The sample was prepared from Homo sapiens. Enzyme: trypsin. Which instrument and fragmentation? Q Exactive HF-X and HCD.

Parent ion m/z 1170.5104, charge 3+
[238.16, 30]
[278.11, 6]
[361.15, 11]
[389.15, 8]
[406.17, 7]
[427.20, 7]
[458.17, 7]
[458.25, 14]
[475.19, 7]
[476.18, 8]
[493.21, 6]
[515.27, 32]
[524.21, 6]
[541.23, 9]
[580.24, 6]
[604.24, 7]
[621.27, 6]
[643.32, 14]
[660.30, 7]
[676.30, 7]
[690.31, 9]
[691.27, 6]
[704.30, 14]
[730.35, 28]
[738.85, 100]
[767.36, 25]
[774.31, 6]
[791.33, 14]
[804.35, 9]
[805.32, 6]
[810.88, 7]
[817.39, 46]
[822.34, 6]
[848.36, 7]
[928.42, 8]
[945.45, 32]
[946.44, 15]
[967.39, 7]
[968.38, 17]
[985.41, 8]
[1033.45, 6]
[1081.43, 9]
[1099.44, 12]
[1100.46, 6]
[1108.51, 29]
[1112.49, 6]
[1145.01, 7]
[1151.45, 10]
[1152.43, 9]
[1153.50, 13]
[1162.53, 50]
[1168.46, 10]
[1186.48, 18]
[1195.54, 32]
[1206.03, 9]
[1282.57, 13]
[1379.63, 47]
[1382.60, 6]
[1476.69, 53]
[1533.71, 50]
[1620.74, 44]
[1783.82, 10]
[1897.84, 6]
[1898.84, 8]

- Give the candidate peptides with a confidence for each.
  QGGYSQSNYNSPGSGQNYSGPPSSYQSSQGGYGR(+6) (99%)

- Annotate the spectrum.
  y2+ (238.16), int(NY) (278.11), b4-NH3+ (389.15), b4+ (406.17), int(PGSGQ) (427.20), y4+ (458.25), b5-H2O+ (475.19), b5-NH3+ (476.18), b5+ (493.21), y5+ (515.27), int(PGSGQN) (541.23), b6-NH3+ (604.24), b6+ (621.27), y6+ (643.32), int(PPSSYQ) (660.30), b7-NH3+ (691.27), y7+ (730.35), y14++ (738.85), y15++ (767.36), b8-NH3+ (805.32), y16++ (810.88), y8+ (817.39), b8+ (822.34), y9-NH3+ (928.42), y9+ (945.45), b9-H2O+ (967.39), b9-NH3+ (968.38), b9+ (985.41), y20-NH3++ (1033.45), b10-H2O+ (1081.43), b10+ (1099.44), y10+ (1108.51), y23-H2O++ (1153.50), y23++ (1162.53), b11-H2O+ (1168.46), b11+ (1186.48), y11+ (1195.54), y24++ (1206.03), y12+ (1282.57), y13+ (1379.63), y14+ (1476.69), y15+ (1533.71), y16+ (1620.74), y17+ (1783.82), y18+ (1897.84), y18+ M+1 (1898.84)

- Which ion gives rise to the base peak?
  At m/z 738.85 the ion is y14++, which denotes the last 14 residues (PPSSYQSSQGGYGR), charge 2+.

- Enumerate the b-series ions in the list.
  b4, b5, b6, b8, b9, b10 and b11.